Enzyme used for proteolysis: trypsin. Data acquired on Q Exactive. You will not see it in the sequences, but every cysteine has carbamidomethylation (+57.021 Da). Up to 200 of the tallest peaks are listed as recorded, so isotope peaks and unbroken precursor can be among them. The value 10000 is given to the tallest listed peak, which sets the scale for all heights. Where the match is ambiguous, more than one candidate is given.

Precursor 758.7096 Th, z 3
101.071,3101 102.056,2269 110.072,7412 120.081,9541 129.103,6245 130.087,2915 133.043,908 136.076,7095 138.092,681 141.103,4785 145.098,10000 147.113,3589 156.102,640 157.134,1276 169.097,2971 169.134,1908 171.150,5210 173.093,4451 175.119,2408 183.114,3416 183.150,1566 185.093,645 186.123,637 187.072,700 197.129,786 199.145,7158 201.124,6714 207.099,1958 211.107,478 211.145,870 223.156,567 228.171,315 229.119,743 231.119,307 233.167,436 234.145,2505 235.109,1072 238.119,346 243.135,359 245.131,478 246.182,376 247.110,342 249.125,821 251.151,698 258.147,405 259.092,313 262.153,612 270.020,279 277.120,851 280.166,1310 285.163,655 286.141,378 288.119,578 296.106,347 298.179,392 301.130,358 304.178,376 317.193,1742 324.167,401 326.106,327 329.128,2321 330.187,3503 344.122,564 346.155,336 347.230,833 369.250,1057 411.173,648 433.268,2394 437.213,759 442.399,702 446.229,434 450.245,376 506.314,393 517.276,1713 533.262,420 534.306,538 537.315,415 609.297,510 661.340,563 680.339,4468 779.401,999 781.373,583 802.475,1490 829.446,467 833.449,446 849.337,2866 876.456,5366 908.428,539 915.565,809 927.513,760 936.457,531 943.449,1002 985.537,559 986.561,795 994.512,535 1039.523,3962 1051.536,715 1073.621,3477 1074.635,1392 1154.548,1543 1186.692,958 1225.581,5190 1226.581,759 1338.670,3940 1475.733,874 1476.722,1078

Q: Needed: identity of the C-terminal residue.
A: Arginine, R.

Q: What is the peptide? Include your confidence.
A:
* TADDPLSVHLADYPVYAEAAR	near certain, 99%

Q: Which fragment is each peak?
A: 145.098 a2, 110.072 imm. H, 136.076 imm. Y, 876.456 y8, 1225.581 y11, 680.339 y6, 173.093 b2, 1039.523 y9, 1338.670 y12, 175.119 y1, 102.056 imm. E, 317.193 y3, 517.276 y5, 1154.548 y10, 280.166 int. PLS-18, 779.401 y7, 1475.733 y13, 437.213 int. HLAD, 1226.581 y11 13C, 781.373 b8-18, 288.119 b3, 534.306 int. PLSVH, 936.457 b9, 609.297 b12-18(2+), 446.229 y4, 324.167 int. SVH, 298.179 int. PLS

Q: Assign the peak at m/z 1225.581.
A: The ion observed at m/z 1225.581 is y11. It represents the last 11 residues (ADYPVYAEAAR), charge 1+.